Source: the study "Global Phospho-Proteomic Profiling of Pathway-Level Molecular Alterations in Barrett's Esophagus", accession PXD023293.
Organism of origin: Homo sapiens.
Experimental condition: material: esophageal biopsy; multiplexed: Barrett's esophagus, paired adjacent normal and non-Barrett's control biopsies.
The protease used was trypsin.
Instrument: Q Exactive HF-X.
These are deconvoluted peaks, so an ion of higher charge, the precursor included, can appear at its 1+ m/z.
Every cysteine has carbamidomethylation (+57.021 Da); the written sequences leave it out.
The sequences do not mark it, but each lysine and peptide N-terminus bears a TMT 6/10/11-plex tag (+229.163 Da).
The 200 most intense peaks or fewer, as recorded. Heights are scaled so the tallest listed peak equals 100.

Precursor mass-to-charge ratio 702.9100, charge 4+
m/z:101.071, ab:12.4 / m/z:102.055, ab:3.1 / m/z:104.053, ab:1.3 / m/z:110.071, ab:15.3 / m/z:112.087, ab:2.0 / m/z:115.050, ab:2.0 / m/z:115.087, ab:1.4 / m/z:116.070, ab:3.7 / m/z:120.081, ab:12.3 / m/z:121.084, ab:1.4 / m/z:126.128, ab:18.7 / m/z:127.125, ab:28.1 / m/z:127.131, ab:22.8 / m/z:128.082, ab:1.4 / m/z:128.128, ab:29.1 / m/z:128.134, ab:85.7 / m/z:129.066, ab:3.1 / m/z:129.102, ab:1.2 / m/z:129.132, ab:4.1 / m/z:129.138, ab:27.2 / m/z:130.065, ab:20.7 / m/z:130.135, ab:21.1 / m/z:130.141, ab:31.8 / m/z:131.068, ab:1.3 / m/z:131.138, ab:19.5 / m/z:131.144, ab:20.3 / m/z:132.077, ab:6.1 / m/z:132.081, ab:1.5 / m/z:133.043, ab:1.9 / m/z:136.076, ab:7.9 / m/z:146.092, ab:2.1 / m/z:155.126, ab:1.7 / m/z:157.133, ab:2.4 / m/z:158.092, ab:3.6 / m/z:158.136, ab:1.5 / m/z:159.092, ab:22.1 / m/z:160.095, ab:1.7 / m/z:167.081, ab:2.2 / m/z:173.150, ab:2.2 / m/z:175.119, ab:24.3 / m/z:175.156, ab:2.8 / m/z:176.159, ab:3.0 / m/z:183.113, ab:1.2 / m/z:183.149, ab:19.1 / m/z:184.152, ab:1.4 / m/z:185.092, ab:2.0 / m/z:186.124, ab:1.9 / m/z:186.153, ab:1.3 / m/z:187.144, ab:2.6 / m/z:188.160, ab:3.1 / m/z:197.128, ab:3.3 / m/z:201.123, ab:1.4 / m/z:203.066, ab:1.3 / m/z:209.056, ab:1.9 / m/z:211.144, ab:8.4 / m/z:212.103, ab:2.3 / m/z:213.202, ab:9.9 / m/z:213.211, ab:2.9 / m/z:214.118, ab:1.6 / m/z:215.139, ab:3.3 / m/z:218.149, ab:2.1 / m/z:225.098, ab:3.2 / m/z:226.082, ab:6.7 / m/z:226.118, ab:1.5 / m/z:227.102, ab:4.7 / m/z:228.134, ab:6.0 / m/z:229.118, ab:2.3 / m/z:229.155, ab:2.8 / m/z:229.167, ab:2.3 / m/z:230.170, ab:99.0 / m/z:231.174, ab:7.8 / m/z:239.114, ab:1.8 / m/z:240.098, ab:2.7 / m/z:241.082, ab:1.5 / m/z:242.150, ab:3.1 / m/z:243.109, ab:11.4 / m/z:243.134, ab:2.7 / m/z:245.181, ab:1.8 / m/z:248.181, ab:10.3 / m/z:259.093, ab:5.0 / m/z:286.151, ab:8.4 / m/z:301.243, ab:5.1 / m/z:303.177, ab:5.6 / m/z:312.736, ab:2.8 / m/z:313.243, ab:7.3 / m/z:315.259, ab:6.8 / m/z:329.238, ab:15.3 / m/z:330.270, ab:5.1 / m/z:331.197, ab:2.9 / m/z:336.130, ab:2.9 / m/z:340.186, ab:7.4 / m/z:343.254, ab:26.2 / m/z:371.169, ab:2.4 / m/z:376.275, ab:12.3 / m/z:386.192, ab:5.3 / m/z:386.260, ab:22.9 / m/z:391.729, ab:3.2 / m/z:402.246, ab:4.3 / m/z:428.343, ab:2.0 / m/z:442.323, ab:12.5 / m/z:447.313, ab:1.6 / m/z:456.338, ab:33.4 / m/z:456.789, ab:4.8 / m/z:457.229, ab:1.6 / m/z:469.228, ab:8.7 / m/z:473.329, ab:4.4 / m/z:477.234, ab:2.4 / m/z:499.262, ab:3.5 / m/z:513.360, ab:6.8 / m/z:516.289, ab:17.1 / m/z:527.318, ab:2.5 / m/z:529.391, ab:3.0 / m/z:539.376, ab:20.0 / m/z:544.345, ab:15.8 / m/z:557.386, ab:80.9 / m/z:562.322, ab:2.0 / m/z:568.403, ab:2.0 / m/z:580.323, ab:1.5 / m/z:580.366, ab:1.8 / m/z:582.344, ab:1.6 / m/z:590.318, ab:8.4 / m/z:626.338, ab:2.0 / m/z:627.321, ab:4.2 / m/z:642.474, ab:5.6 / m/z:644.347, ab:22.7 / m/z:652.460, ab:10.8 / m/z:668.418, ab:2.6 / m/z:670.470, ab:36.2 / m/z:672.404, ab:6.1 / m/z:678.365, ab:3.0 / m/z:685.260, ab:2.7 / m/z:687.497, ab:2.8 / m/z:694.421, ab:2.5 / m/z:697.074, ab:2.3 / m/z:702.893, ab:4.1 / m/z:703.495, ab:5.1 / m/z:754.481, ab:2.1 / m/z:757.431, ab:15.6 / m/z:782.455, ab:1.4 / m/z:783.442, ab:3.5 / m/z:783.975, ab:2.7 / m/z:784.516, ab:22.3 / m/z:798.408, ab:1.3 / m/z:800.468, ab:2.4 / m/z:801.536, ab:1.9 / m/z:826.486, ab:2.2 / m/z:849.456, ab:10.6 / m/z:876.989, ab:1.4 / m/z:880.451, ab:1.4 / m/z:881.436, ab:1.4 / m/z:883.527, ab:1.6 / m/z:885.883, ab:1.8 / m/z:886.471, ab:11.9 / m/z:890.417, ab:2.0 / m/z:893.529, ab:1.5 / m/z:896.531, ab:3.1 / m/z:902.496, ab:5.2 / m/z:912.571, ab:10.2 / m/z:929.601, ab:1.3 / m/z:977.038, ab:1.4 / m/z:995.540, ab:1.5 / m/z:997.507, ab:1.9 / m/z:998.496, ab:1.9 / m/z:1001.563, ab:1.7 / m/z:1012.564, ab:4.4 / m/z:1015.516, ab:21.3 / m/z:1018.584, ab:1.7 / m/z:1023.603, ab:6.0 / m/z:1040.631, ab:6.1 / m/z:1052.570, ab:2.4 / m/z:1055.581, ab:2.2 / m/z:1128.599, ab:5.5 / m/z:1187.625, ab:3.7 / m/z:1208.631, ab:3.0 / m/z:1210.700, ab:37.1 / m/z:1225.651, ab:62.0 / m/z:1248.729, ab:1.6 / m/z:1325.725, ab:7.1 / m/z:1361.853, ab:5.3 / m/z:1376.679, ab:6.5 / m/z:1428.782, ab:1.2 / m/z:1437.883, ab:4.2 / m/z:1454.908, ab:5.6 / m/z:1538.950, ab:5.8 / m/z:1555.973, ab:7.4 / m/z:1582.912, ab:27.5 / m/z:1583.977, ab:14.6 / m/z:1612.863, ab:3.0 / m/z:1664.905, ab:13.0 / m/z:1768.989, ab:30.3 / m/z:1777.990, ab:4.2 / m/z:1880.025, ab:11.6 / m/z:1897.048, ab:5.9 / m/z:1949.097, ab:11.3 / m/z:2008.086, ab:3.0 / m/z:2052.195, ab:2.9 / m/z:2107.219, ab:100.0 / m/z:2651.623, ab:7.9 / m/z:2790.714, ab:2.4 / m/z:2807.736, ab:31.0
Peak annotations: 175.119 is y1 | 303.177 is y2 | 402.246 is y3 | 516.289 is y4 | 644.347 is y5 | 757.431 is y6 | 886.471 is y7 | 1015.516 is y8 | 1128.599 is y9 | 1225.651 is y10 | 1582.912 is y11 | 1768.989 is y12 | 1897.048 is y13 | 343.254 is b1 | 456.338 is b2 | 557.386 is b3 | 670.470 is b4 | 784.516 is b5 | 912.571 is b6 | 1040.631 is b7 | 1583.977 is b9 | 2052.195 is b13 | 158.092 is y1-NH3 | 286.151 is y2-NH3 | 499.262 is y4-NH3 | 627.321 is y5-NH3 | 997.507 is y8-H2O | 998.496 is y8-NH3 | 1208.631 is y10-NH3 | 783.442 is y11-NH3^2 | 1880.025 is y13-NH3 | 2008.086 is y14-NH3 | 539.376 is b3-H2O | 652.460 is b4-H2O | 1023.603 is b7-NH3 | 783.975 is b9-NH3^2 | 315.259 is a1 | 428.343 is a2 | 529.391 is a3 | 642.474 is a4 | 1555.973 is a9 | 183.149 is internal PI-CO | 186.124 is internal NV-CO | 187.144 is internal IT-CO | 197.128 is internal IT-H2O | 211.144 is internal PI | 214.118 is internal NV | 215.139 is internal IT | 228.134 is internal IN | 241.082 is internal EE-H2O | 242.150 is internal LQ | 243.109 is internal NQ | 243.134 is internal IE | 259.093 is internal EE | 340.186 is internal PIE | 371.169 is internal NQQ | 469.228 is internal PIEE | 544.345 is internal WK | 568.403 is internal KPI | 672.404 is internal QWK | 754.481 is internal WKPI | 101.071 is imm(Q) | 102.055 is imm(E) | 112.087 is imm(R-NH3) | 159.092 is imm(W) | 230.170 is whole tag | 126.128 is reporter ion | 127.125 is reporter ion | 127.131 is reporter ion | 128.128 is reporter ion | 128.134 is reporter ion | 129.132 is reporter ion | 129.138 is reporter ion | 130.135 is reporter ion | 130.141 is reporter ion | 131.138 is reporter ion | 131.144 is reporter ion | 160.095 is imm(W)+i | 184.152 is internal PI-CO+i | 231.174 is whole tag+i
Likeliest peptide: LITINQQWKPIEELQNVQR
ID confidence: confident, 99%
Theoretical neutral mass: 2807.6063 Da
Explained intensity: 65%
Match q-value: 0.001
Protein match: Normal mucosa of esophagus-specific gene 1 protein (NMES1, Q9C002)
Protein positions: 62-80
Stretches of unproven order: none